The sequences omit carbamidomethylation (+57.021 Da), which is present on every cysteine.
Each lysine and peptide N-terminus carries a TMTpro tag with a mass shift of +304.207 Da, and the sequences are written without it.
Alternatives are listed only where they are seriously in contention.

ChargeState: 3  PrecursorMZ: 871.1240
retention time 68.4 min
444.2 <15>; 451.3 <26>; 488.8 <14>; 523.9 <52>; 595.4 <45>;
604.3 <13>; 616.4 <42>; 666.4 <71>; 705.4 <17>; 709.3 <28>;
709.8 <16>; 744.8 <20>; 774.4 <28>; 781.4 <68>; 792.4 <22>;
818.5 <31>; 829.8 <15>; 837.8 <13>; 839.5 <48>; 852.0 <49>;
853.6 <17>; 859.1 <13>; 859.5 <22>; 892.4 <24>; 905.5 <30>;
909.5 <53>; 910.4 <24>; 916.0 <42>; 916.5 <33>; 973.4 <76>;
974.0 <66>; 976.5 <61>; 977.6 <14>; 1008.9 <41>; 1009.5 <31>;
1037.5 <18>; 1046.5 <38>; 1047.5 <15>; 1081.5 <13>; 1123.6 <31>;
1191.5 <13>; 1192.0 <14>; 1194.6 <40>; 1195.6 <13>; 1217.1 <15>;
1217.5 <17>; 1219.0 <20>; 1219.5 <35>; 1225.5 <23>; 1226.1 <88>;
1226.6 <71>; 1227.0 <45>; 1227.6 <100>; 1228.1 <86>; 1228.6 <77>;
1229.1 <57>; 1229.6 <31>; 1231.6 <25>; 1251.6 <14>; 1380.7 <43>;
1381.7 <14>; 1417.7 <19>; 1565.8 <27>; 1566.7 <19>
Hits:
- GETLSIAFAGEGQHQDAGSK | confident
Mods: only the fixed ones | Molecular formula: C100[13C]14H181N27[15N]4O38 | Precursor error: -1.3 ppm | Intensity explained: 54% | Cleavages seen: 15 of 19 | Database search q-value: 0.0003 | Protein: Iron-sulfur cluster assembly protein SufB (KY5_1846c, A0A291Q605) | Protein positions: 320-339 | Neutral mass: 2610.350 Da
Annotated peaks: y1 = 451.3 | y3 = 595.4 | y4 = 666.4 | y5 = 781.4 | y6 = 909.5 | y7 = 1046.5 | y7++ = 523.9 | y9 = 1231.6 | y9++ = 616.4 | y11 = 1417.7 | y11++ = 709.3 | y12++ = 744.8 | y13++ = 818.5 | b4 = 705.4 | b5 = 792.4 | b6 = 905.5 | b7 = 976.5 | b7++ = 488.8 | b8 = 1123.6 | b9 = 1194.6 | b10 = 1251.6 | b11 = 1380.7 | b13 = 1565.8 | b14++ = 852.0 | b15++ = 916.0 | b16++ = 973.4 | b17++ = 1008.9 | b18++ = 1037.5 | b19++ = 1081.5 | y6-NH3 = 892.4 | b5-H2O or b13-H2O++ = 774.4 | b7 isotope = 977.6 | y7 isotope = 1047.5 | b9 isotope = 1195.6 | b11 isotope = 1381.7 | b13 isotope = 1566.7

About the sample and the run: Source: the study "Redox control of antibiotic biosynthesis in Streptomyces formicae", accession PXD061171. The sample is from Streptomyces formicae. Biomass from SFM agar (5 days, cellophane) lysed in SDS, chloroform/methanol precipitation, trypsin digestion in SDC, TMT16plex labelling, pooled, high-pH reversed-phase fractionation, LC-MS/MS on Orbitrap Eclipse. Recorded for this sample: material: whole-cell biomass; medium: SFM agar; time: 5 days growth. Digestion protease: trypsin. The instrument in this experiment was Orbitrap Eclipse; ions were fragmented by CID. Fragment tolerance: 0.5 m/z.